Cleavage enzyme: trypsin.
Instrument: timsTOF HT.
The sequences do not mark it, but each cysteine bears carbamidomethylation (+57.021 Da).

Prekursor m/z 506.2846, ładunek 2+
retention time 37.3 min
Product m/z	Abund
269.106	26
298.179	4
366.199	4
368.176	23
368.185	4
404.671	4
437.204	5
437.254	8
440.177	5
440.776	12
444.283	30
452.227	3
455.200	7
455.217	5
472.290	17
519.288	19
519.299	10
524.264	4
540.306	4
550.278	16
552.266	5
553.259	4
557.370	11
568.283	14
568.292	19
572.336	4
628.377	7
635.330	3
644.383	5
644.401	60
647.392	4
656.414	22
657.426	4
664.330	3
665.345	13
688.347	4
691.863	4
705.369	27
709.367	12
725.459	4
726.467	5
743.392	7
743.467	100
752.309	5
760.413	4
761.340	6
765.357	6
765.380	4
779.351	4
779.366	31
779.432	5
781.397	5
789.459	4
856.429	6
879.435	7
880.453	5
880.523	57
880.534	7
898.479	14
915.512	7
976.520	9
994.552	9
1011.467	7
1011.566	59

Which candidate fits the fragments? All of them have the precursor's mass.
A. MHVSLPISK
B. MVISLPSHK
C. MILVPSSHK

MHVSLPISK, choice A.

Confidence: secure, 99%
Peak assignments:
444.283	y4
557.370	y5
644.401	y6
743.467	y7
880.523	y8
269.106	b2
368.176	b3
455.200	b4
568.292	b5
665.345	b6
725.459	y7-H2O
437.204	b4-H2O
550.278	b5-H2O
760.413	b7-H2O
1011.566	p
437.254	int HVSL